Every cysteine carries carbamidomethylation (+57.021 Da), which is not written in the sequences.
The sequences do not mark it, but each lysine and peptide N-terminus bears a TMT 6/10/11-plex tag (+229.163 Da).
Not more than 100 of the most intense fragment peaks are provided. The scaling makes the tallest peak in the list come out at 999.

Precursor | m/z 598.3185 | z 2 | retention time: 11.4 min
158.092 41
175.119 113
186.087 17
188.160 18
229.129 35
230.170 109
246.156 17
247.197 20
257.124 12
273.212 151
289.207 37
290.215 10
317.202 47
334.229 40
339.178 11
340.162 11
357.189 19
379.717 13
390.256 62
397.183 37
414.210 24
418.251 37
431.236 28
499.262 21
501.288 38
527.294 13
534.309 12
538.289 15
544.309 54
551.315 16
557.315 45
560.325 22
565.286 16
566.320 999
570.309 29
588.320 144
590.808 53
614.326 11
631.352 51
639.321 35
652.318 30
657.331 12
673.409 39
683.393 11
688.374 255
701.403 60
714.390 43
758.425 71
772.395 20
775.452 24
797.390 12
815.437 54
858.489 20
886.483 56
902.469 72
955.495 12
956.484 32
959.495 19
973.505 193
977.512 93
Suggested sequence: STM[+15.9949]SIGQAR [0.99]
PTMs: oxidation on M3
Calculated monoisotopic mass: 1194.6230 Da
Share of listed intensity explained: 60%
Backbone bonds with an ion: 7 of 8
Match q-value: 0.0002
Residues whose order the peaks leave open: G6-Q7
Labelled peaks: {"y1-NH3": 158.092, "y1": 175.119, "y2-NH3": 229.129, "tag ion": 230.170, "y2": 246.156, "a1": 289.207, "b1": 317.202, "y3-NH3": 357.189, "a2": 390.256, "y4-NH3": 414.210, "b2": 418.251, "y4": 431.236, "b3-CH4SO": 501.288, "y5-NH3": 527.294, "b3": 565.286, "precursor-CH4SO^2": 566.320, "b4-CH4SO": 588.320, "y6-NH3": 614.326, "y6": 631.352, "b4": 652.318, "b5-CH4SO": 701.403, "y7-CH4SO": 714.390, "b6-CH4SO": 758.425, "y8-CH4SO": 815.437, "b7-CH4SO": 886.483}

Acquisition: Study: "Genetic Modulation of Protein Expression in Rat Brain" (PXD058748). Species of origin: Rattus norvegicus. Conditions of this sample: material: whole brain. Enzymatic digestion was performed using trypsin. Precursors were fragmented using HCD; instrument: Orbitrap Fusion.